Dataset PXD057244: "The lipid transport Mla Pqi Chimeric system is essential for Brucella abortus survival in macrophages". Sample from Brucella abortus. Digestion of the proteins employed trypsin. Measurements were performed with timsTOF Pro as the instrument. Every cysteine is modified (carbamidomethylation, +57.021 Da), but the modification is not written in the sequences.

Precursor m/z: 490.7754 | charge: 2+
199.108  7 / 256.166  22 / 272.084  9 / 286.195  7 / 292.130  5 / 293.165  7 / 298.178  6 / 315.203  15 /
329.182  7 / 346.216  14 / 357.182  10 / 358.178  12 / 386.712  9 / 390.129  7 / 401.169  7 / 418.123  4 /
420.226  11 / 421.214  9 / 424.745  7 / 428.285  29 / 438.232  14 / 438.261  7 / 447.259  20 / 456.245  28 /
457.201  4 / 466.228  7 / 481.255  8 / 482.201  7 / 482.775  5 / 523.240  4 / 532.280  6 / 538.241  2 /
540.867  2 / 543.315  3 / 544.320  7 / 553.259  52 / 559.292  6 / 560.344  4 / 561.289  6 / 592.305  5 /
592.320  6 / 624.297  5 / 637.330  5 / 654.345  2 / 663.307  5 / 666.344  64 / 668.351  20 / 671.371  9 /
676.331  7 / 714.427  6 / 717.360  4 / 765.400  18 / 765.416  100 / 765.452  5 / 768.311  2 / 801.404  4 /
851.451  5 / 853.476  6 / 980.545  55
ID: SKVIDQYK
Match confidence: 99%
Modified residues: none
Formula: C44H73N11O14
Precursor error: +2.4 ppm
Backbone bonds with an ion: 6 of 7
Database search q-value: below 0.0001
Species: Brucella abortus
Observed mass: 979.536 Da
Order taken from the database: Y7-K8
Annotation:
ion	m/z
b2-NH3+	199.108
int. QY	292.130
b3-NH3+	298.178
b3+	315.203
y3-H2O+	420.226
y3-NH3+	421.214
b4+	428.285
y3+	438.232
y7-H2O++	438.261
y7++	447.259
int. VIDQ	456.245
b5+	543.315
y4+	553.259
b6-NH3+	654.345
y5+	666.344
b6+	671.371
y6+	765.416
p+	980.545